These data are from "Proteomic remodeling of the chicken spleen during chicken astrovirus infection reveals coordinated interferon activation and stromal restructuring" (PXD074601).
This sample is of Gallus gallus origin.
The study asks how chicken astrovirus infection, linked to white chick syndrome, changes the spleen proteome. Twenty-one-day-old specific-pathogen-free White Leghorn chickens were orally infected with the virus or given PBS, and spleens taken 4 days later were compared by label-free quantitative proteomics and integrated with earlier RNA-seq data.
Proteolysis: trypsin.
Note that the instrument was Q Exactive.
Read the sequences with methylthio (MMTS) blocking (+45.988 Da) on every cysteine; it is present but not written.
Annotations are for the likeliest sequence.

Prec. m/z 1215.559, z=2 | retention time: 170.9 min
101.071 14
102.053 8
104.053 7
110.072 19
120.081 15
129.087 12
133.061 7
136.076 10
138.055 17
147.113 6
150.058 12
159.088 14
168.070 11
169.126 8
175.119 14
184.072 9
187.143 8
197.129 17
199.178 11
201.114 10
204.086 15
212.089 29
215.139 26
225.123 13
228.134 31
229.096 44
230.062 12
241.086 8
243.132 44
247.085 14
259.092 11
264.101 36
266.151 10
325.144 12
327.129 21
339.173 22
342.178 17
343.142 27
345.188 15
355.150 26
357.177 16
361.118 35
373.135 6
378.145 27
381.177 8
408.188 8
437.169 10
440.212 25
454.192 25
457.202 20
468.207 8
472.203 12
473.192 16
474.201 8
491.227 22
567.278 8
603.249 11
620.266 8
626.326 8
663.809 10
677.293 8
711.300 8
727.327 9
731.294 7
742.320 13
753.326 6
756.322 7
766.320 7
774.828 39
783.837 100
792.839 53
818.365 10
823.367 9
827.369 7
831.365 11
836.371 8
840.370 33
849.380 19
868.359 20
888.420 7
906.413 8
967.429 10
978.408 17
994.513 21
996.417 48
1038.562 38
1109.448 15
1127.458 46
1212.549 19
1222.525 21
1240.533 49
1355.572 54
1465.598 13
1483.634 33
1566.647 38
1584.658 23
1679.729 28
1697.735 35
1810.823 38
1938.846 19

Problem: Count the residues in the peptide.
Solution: Peptide length = 20 residues.

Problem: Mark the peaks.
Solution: 101.071 = imm(Q), 102.053 = a(1)+, 104.053 = imm(M), 110.072 = imm(H), 150.058 = y(1)+, 187.143 = internal TL-CO, 197.129 = internal TL-H2O, 215.139 = internal TL, 225.123 = internal LE-H2O, 228.134 = internal NL, 241.086 = b(2)-H2O+, 243.132 = internal LE, 259.092 = b(2)+, 264.101 = y(2)+, 342.178 = internal NLN, 357.177 = internal ENL, 361.118 = y(3)-NH3+, 373.135 = b(3)+, 378.145 = y(3)+, 468.207 = b(4)-H2O+, 474.201 = y(4)-NH3+, 491.227 = y(4)+, 603.249 = y(5)-NH3+, 620.266 = y(5)+, 731.294 = b(6)+, 742.320 = b(12)++, 783.837 = b(13)-H2O++, 792.839 = b(13)++, 840.370 = b(14)-H2O++, 849.380 = b(14)++, 868.359 = b(7)+, 978.408 = b(8)-H2O+, 996.417 = b(8)+, 1109.448 = b(9)-H2O+, 1127.458 = b(9)+, 1212.549 = a(10)+, 1222.525 = b(10)-H2O+, 1240.533 = b(10)+, 1355.572 = b(11)+, 1465.598 = b(12)-H2O+, 1483.634 = b(12)+, 1566.647 = b(13)-H2O+, 1584.658 = b(13)+, 1679.729 = b(14)-H2O+, 1697.735 = b(14)+, 1810.823 = b(15)+

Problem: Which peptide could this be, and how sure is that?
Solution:
- EENLNMHQMLDQTLLELNNM, 99%

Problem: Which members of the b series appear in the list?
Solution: b2, b3, b6, b7, b8, b9, b10, b11, b12, b13, b14 and b15.

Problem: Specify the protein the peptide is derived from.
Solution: Tropomyosin alpha-1 chain (Q90739), residues 264 to 283 (not unique: other genes encoding it, 3).

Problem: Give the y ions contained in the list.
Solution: y1, y2, y3, y4 and y5.